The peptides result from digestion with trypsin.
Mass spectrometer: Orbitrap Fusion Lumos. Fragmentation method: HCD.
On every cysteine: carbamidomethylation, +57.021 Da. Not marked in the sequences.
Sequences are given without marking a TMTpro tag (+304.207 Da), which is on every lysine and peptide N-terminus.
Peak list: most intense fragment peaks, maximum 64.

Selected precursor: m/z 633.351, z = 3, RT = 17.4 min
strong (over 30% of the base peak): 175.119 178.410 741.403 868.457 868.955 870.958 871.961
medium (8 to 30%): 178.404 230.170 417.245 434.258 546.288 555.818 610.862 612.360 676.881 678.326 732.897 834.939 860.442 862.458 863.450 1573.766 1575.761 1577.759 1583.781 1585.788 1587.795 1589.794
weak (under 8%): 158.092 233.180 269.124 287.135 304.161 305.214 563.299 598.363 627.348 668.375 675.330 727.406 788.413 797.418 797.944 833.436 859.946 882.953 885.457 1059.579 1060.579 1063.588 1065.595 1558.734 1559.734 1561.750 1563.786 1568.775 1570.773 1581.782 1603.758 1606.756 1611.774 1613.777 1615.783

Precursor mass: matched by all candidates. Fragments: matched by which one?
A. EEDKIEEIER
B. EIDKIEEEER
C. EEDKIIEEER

A
Tally of matched b and y ions: 18 for A, 6 for B and 14 for C.

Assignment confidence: high, 99%
Peak labels: 158.092 (y1-NH3); 175.119 (y1); 287.135 (y2-NH3); 304.161 (y2); 305.214 (whole tag); 417.245 (y3); 434.258 (b1); 546.288 (y4); 555.818 (b4^2+); 563.299 (b2); 610.862 (y7^2+); 612.360 (b5^2+); 627.348 (p-H2O^3+); 668.375 (y8^2+); 675.330 (y5); 676.881 (b6^2+); 678.326 (b3); 732.897 (y9^2+); 741.403 (b7^2+); 788.413 (y6); 797.944 (b8^2+); 862.458 (b9^2+)